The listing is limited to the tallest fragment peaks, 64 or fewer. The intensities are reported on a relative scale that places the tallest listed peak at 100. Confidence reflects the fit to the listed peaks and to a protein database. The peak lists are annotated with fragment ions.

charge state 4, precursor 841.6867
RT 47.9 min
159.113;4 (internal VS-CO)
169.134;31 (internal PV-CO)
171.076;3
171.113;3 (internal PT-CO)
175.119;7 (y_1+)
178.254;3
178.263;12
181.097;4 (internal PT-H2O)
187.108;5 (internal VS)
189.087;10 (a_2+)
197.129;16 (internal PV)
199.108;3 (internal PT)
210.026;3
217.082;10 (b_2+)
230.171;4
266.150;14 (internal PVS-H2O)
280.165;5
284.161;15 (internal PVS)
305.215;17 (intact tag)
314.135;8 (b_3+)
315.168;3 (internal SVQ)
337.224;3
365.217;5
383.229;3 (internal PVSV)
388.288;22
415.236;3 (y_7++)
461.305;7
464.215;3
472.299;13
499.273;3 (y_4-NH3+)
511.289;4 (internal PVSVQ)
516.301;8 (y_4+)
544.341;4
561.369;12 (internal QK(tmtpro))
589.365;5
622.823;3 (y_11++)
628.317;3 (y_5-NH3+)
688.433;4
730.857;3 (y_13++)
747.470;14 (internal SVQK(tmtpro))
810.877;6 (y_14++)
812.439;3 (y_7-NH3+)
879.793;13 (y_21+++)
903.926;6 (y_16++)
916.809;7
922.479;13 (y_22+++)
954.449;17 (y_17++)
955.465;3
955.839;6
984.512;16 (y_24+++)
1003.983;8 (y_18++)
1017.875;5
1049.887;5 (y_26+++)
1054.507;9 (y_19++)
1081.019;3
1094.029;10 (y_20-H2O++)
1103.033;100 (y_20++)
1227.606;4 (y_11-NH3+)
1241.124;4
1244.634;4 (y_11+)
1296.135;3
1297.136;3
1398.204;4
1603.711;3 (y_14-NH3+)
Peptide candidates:
1) SEPVSVQK(tmtpro)PTVTSVC(cam)SESAQELAEGQRR | 0.99
PTMs: a TMTpro tag on K8 and carbamidomethylation on C15
Molecular formula: C133[13C]7H236N40[15N]2O51S
Calculated mass: 3362.7061 Da
Mass error: +3.4 ppm
Explained intensity: 76%
Observed mass: 3362.718 Da
Order not fixed by the main ion series: S1-E2, S5-V6, S13-V14, S16-E17, S18-E21, L22-E24, G25-R27

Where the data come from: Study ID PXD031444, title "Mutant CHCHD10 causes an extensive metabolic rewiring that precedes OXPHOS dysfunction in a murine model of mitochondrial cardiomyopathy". Sample organism: Mus musculus. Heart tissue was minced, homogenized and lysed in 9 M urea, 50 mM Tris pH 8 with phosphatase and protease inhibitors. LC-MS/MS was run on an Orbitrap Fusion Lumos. Sample conditions: material: heart. Proteolysis: trypsin. The spectra come from Orbitrap Fusion Lumos, and fragmentation was by HCD.